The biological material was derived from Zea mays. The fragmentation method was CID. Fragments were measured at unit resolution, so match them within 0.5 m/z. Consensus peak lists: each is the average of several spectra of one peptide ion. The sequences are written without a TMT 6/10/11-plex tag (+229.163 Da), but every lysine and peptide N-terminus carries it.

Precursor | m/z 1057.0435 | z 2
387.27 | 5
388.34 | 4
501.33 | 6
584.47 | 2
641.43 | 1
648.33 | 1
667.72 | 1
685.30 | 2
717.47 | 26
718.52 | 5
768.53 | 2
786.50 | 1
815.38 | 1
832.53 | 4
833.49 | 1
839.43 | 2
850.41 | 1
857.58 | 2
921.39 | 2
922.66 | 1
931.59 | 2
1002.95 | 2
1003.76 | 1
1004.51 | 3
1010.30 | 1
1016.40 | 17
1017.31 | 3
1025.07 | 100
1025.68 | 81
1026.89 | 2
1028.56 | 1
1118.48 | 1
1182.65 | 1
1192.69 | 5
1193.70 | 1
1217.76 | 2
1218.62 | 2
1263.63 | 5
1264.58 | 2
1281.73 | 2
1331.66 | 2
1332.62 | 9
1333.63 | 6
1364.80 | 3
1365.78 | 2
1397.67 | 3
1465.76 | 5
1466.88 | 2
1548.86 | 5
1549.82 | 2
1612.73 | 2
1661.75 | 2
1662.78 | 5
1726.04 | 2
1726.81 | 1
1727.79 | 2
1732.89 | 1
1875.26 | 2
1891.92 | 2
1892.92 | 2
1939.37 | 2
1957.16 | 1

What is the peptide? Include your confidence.
- SALM(ox)TTAFNVDSAGDVIR (0.99)

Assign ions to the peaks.
  387.27 y3
  388.34 b2
  501.33 b3
  717.47 y7
  718.52 y7 iso1
  931.59 y9
  1182.65 b9
  1192.69 y11
  1193.70 y11 iso1
  1281.73 b10
  1364.80 y13
  1365.78 y13 iso1
  1612.73 y15
  1726.04 y16

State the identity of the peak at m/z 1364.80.
The m/z 1364.80 peak is y13, meaning the last 13 residues (TAFNVDSAGDVIR), charge 1+.